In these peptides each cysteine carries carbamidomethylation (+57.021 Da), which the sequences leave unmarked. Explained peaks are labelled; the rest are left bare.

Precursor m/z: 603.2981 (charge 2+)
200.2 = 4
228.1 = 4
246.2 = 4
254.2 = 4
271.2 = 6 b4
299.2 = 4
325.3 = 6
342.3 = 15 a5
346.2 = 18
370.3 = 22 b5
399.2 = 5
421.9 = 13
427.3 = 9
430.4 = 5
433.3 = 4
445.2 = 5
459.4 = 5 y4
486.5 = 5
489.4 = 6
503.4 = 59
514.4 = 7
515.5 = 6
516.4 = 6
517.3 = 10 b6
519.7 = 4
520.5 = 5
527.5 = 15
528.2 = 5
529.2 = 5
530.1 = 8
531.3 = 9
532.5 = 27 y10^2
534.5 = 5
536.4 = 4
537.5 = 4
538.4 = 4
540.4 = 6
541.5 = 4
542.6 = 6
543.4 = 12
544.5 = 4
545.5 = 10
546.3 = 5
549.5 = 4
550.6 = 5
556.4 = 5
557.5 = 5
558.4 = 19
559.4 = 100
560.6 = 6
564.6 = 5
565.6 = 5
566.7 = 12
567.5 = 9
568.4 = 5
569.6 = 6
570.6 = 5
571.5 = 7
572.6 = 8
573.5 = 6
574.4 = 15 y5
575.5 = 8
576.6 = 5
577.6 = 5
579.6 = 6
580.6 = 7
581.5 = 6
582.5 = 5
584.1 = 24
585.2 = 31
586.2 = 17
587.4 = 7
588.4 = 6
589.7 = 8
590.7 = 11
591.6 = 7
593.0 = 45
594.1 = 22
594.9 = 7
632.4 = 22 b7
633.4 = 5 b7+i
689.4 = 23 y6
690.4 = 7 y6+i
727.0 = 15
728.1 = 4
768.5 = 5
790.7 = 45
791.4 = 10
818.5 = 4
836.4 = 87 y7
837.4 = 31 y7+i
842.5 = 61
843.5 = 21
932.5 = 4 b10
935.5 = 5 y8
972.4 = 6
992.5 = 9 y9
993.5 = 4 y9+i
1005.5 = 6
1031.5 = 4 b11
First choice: AAAGVFDDANVR [99%]
Modifications: none
Formula: C51H80N16O18
Calculated mass: 1204.5836 Da
Precursor error: -1.7 ppm
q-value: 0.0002
Precursor neutral mass: 1204.582 Da
Residues whose order the peaks leave open: A9-N10

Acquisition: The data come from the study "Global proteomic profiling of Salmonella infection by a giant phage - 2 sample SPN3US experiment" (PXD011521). Proteins were digested with trypsin. Data were collected on LTQ Orbitrap Velos. Fragment m/z values are accurate only to about 0.5.